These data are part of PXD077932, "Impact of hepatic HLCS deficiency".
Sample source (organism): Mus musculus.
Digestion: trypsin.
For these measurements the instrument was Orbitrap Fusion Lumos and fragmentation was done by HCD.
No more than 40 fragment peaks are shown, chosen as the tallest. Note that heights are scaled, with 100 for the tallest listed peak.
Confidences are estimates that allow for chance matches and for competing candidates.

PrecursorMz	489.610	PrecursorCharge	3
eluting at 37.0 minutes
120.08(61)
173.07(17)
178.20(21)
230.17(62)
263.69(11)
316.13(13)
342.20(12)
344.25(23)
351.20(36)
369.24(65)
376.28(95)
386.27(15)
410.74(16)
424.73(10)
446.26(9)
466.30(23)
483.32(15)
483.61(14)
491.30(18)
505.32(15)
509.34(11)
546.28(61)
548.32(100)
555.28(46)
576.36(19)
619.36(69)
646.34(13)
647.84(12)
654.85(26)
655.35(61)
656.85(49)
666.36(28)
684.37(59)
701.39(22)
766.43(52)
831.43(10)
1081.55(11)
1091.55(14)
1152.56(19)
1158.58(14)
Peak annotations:
m/z 376.28: y1 +K[+229.1629]
m/z 491.30: y2 +D
m/z 548.32: y3 +G
m/z 619.36: y4 +A
m/z 766.43: y5 +F
m/z 1081.55: y7 +PW[+31.9898]
m/z 386.27: b1 +[+229.1629]-R
m/z 483.32: b2 +P
m/z 701.39: b3 +W[+31.9898]
m/z 351.20: b3(2+)
m/z 424.73: b4(2+) +F
m/z 1091.55: b7 +AGD
m/z 546.28: b7(2+)
m/z 466.30: b2-17
m/z 684.37: b3-17
m/z 342.20: b3-18(2+)
m/z 831.43: b4-17
m/z 483.61: parent-18(3+)
m/z 316.13: int. PW[+31.9898]
m/z 120.08: Imm-F
m/z 230.17: intact tag
Suggested sequence: [+229.1629]-RPW[+31.9898]FAGDK[+229.1629] [0.90]
Formula: C62[13C]8H105N15[15N]2O17; Matched intensity: 62%; Bonds covered: 7 of 7; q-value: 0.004; Measured neutral mass: 1465.808 Da